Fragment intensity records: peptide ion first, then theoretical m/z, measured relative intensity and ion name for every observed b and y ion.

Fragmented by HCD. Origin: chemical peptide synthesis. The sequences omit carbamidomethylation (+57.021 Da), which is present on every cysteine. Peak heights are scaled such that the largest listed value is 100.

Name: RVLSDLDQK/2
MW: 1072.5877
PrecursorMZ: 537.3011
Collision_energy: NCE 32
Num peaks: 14
147.113 14 y1
256.177 2 b2
275.171 16 y2
369.261 4 b3
390.198 5 y3
400.219 1 b7++
456.293 2 b4
503.282 9 y4
571.320 49 b5
684.404 15 b6
705.341 1 y6
799.431 100 b7
818.425 1 y7
927.489 14 b8

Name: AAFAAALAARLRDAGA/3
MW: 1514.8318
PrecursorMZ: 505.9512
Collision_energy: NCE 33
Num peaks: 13
143.081 33 b2
245.124 2 y5++
290.150 6 b3
361.187 3 b4
450.754 2 y9++
507.296 7 y10++
542.815 30 y11++
578.333 74 y12++
602.326 2 y6
613.852 1 y13++
616.345 4 b7
687.382 100 b8
722.905 17 y15++

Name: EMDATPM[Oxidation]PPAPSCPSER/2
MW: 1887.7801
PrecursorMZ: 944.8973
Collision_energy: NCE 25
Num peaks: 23
175.119 2 y1
376.117 3 b3
447.154 5 b4
488.246 13 y4
548.202 19 b5
549.256 27 y10++
622.774 1 y11++
645.255 1 b6
648.277 3 y5
671.300 100 y12++
721.824 13 y13++
757.342 1 y14++
792.290 18 b7
814.856 2 y15++
832.362 37 y7
903.399 2 y8
1000.452 7 y9
1057.433 11 b10
1097.504 68 y10
1244.540 3 y11
1341.593 44 y12
1401.548 2 b13
1442.640 2 y13